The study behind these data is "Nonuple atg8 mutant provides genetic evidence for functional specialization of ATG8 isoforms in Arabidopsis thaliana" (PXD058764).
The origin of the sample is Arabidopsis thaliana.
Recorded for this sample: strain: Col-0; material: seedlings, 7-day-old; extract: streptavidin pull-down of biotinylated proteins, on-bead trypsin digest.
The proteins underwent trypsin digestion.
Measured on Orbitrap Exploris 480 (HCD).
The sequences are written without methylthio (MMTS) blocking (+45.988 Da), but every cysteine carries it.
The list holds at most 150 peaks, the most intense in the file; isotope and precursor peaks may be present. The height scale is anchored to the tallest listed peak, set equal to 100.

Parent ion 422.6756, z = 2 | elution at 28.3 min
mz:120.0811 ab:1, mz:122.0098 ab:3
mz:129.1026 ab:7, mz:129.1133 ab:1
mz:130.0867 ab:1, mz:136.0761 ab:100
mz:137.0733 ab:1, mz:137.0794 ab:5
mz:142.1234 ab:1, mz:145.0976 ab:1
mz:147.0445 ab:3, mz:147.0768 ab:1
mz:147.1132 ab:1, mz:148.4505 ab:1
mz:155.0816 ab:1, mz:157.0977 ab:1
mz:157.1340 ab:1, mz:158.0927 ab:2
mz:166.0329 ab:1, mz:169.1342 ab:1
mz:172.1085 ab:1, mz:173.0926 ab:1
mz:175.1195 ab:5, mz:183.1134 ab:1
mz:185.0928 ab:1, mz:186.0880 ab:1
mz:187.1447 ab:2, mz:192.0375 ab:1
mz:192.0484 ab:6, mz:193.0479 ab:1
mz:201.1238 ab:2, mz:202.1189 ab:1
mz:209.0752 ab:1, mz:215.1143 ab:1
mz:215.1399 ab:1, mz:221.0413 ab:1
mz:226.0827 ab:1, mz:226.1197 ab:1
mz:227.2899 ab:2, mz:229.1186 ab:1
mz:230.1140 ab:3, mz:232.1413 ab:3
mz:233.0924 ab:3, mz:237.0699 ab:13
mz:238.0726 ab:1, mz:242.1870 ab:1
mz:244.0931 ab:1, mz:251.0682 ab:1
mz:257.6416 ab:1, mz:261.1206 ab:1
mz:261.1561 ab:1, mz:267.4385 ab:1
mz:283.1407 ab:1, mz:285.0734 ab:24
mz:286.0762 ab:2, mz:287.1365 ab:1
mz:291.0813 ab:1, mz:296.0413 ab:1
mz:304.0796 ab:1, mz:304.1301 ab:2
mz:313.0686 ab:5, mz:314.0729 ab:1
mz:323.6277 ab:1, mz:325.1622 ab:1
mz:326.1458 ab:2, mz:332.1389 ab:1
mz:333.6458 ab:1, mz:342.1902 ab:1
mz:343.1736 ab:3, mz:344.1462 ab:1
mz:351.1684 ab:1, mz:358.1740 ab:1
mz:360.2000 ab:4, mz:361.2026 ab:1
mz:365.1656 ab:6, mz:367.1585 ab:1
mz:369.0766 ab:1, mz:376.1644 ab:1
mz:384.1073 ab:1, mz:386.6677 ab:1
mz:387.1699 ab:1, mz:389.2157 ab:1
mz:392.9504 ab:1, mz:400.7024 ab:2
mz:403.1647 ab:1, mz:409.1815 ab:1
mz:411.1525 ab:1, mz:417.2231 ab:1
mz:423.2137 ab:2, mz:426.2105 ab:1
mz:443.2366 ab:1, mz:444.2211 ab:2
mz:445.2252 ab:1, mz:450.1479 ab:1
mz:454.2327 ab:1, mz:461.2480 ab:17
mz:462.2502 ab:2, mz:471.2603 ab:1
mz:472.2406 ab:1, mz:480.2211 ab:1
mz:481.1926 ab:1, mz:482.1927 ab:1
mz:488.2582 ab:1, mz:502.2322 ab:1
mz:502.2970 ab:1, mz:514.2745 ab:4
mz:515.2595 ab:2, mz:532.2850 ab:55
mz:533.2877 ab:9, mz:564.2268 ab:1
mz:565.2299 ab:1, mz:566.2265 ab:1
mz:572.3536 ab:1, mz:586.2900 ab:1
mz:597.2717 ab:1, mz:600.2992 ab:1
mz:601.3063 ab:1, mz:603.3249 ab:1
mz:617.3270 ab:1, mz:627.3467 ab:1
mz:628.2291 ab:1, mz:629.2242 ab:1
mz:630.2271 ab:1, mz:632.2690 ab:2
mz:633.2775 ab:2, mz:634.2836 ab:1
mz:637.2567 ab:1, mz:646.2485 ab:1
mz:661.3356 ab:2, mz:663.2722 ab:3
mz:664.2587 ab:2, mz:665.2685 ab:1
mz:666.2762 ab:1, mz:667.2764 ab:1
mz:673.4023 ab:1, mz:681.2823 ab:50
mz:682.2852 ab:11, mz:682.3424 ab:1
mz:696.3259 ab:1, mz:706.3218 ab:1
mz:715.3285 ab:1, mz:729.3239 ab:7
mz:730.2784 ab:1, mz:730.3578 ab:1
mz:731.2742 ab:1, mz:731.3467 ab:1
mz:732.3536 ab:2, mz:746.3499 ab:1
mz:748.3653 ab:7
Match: YCATQGR
How sure: 99%
Mods: only the fixed ones | Formula: C33H53N11O11S2 | Monoisotopic mass: 843.3367 Da | Bonds covered: 6 of 6 | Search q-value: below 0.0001 | Precursor neutral mass: 843.337 Da
Peaks accounted for:
mz,ion
175.12,y1
232.14,y2
360.20,y3
461.25,y4
532.29,y5
681.28,y6
313.07,b2
384.11,b3
158.09,y1-17
215.11,y2-17
342.19,y3-18
343.17,y3-17
443.24,y4-18
444.22,y4-17
514.27,y5-18
515.26,y5-17
257.64,y5-18^2
663.27,y6-18
664.26,y6-17
332.14,y6-18^2
285.07,a2
145.10,int AT-28
155.08,int AT-18
173.09,int AT
186.09,int QG
193.05,int CA-28
202.12,int TQ-28
221.04,int CA
230.11,int TQ
287.14,int TQG
358.17,int ATQG
450.15,int CATQ
129.11,R immonium
136.08,Y immonium
137.08,Y immonium+i
286.08,a2+i
314.07,b2+i
361.20,y3+i
445.23,y4-17+i
462.25,y4+i
533.29,y5+i
682.29,y6+i